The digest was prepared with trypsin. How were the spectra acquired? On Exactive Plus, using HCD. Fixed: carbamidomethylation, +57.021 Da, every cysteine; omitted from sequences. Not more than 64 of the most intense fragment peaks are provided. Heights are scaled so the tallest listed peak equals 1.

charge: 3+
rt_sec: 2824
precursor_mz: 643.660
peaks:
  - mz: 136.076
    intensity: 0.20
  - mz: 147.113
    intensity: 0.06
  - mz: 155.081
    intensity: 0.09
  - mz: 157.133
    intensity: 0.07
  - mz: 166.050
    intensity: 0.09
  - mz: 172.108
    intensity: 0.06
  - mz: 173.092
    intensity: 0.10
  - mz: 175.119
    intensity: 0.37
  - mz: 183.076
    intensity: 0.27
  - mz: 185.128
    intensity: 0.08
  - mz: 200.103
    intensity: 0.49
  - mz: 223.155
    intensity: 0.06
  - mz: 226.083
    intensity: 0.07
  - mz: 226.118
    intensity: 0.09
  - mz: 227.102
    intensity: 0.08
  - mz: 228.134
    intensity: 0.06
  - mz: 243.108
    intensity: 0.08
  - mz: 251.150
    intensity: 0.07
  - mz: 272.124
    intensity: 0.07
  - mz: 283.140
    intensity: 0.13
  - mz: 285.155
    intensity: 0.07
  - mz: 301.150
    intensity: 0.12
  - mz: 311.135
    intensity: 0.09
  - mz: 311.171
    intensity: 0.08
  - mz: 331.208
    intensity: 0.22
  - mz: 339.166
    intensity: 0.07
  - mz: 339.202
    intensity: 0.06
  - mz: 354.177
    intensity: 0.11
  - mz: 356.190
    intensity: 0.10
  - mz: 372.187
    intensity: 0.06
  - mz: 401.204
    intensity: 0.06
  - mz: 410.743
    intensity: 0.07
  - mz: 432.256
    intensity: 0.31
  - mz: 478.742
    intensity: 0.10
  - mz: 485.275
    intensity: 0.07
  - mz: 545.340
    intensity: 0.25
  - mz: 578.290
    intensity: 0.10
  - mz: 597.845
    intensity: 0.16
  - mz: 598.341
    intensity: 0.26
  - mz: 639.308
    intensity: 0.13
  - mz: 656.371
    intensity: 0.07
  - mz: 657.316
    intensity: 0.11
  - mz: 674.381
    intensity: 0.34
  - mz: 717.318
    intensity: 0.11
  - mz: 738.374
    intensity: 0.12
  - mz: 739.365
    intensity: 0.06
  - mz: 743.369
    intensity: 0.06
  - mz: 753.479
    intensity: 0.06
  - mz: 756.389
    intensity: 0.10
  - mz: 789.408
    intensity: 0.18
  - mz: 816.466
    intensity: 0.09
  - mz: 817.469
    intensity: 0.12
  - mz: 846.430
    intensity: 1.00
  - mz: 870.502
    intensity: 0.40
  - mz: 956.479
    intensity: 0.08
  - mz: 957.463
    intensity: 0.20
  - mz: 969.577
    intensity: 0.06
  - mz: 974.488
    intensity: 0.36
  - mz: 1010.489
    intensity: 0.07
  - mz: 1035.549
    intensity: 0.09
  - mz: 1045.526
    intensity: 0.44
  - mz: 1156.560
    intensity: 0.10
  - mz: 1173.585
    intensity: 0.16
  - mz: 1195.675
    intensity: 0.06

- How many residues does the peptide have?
  The peptide has 19 residues.

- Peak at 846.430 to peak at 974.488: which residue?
  A gap of 128.058 fits glutamine (Q), residue mass 128.059.

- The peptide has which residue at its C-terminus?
  That is arginine (R).

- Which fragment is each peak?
  y1 +R	175.119
y3 +GV	331.208
y4 +T	432.256
y5 +L	545.340
y6 +E	674.381
y7 +D	789.408
y8 +G	846.430
y9 +Q	974.488
y10 +A	1045.526
y11 +Q	1173.585
b2 +AQ	200.103
b3 +T	301.150
b4 +A	372.187
b5 +L	485.275
b7 +DG	657.316
b8 +V	756.389
y6-H2O	656.371
y9-H2O	956.479
y9-NH3	957.463
y9-H2O²⁺	478.742
y11-NH3	1156.560
y11-H2O²⁺	578.290
b2-NH3	183.076
b3-H2O	283.140
b4-H2O	354.177
b7-H2O	639.308
b8-H2O	738.374
b8-NH3	739.365
a2	172.108
TA-H2O internal	155.081
AL-CO internal	157.133
TA internal	173.092
AL internal	185.128
VQ internal	228.134
DGV internal	272.124
GVQ internal	285.155
GVQA internal	356.190
TALD internal	401.204

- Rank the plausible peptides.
  AQTALDGVQAQGDELTGVR
Confidence: 0.99
Could also be: none close

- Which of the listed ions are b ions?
  b2, b3, b4, b5, b7 and b8.

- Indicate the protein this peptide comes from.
  Chaperonin GroEL 2 (groEL2, Q2RGL8), residues 420 to 438.

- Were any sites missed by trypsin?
  Missed sites: 0.